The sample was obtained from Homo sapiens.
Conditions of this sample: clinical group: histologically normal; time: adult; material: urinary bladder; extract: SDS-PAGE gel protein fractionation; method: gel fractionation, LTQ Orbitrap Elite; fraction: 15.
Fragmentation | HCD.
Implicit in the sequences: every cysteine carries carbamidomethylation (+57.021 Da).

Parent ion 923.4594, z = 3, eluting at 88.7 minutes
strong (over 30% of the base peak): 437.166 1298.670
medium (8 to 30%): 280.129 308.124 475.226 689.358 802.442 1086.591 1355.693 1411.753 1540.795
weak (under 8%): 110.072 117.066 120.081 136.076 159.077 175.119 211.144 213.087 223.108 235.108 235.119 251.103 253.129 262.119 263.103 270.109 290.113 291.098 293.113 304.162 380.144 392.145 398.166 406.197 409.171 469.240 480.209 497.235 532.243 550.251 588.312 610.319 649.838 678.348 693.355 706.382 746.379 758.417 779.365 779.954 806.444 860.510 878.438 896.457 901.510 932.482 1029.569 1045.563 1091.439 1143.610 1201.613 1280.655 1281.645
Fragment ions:
m/z 175.119: y1
m/z 304.162: y2
m/z 475.226: y4
m/z 588.312: y5
m/z 689.358: y6
m/z 802.442: y7
m/z 901.510: y8
m/z 1029.569: y9
m/z 1086.591: y10
m/z 1201.613: y11
m/z 1298.670: y12
m/z 649.838: y12++
m/z 1411.753: y13
m/z 706.382: y13++
m/z 1540.795: y14
m/z 1280.655: y12-H2O
m/z 1281.645: y12-NH3
m/z 159.077: int(AS)
m/z 211.144: int(LP)
m/z 213.087: int(PD)
m/z 223.108: int(SY-CO)
m/z 251.103: int(SY)
m/z 270.109: int(PDG)
m/z 293.113: int(YE)
m/z 380.144: int(SYE)
m/z 398.166: int(PDGQ)
m/z 406.197: int(YEL)
m/z 497.235: int(PDGQV)
m/z 610.319: int(PDGQVI)
m/z 136.076: immonium Y
Proposed sequence: MAASSSSVEKSYELPDGQVITIGNER
Confidence: 0.90
Error: +8.3 ppm
Bond coverage: 13 of 25
From protein: Putative beta-actin-like protein 3 (POTEKP, Q9BYX7)
Protein's organism: Homo sapiens